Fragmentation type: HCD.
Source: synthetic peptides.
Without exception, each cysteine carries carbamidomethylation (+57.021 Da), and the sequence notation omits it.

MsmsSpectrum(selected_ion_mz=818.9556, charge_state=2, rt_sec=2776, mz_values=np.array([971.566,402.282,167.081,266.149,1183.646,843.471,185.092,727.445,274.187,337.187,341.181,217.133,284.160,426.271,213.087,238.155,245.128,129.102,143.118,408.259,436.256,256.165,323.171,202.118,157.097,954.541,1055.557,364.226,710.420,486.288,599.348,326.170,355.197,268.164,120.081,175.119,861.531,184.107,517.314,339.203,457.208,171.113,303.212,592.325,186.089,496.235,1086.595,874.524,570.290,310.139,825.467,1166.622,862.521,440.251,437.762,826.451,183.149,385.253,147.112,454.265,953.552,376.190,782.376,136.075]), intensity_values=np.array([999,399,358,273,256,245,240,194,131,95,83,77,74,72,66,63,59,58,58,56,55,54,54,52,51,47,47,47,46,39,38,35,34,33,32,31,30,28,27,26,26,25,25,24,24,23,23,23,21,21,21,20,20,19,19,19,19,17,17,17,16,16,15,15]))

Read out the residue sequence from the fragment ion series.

Precursor neutral mass is 1635.897 Da (m/z 818.9556, charge state 2+).

y ladder, starting at 19.018 for water plus a proton, read from the C-terminus:
y1 147.112: +128.094 = K
y2 303.212: +156.100 = R
y3 402.282: +99.070 = V
y4 517.314: +115.032 = D
y6 727.445: +210.131 = a gap that could be L/I + P
y7 874.524: +147.079 = F
y8 971.566: +97.042 = P
y9 1086.595: +115.029 = D
y10 1183.646: +97.051 = P
Mass difference, last y ion to MH+: 453.26 = residues not identified by this step

b fragments, read from the N-terminus, starting with one proton (1.007):
b2 171.113: +170.106 = a gap that could be A + V, or G + L/I
b3 268.164: +97.051 = P
b4 355.197: +87.033 = S
b5 454.265: +99.068 = V

These steps get as far as (170.106 Da)PSVPDPF(210.131 Da)DVRK, leaving the gaps open.

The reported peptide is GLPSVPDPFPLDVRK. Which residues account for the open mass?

GL weighs 170.106, for the gap of 170.106.
PL weighs 210.137, for the gap of 210.131.
Whole peptide: calculated 1635.898 Da, measured 1635.897.

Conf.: 99%
Marked peaks: 147.112 = y(1) | 303.212 = y(2) | 402.282 = y(3) | 517.314 = y(4) | 727.445 = y(6) | 874.524 = y(7) | 437.762 = y(7)++ | 971.566 = y(8) | 486.288 = y(8)++ | 1086.595 = y(9) | 1183.646 = y(10) | 592.325 = y(10)++ | 171.113 = b(2) | 268.164 = b(3) | 355.197 = b(4) | 454.265 = b(5) | 129.102 = y(1)-H2O | 385.253 = y(3)-NH3 | 710.420 = y(6)-NH3 | 953.552 = y(8)-H2O | 954.541 = y(8)-NH3 | 1166.622 = y(10)-NH3 | 337.187 = b(4)-H2O | 436.256 = b(5)-H2O | 143.118 = a(2) | 426.271 = a(5) | 157.097 = internal PS-CO | 167.081 = internal PS-H2O | 185.092 = internal PS | 213.087 = internal PD | 217.133 = internal PF-CO | 245.128 = internal PF | 266.149 = internal PSV-H2O | 284.160 = internal PSV | 310.139 = internal PDP | 326.170 = internal PLD | 457.208 = internal PDPF | 570.290 = internal PFPLD | 120.081 = F immonium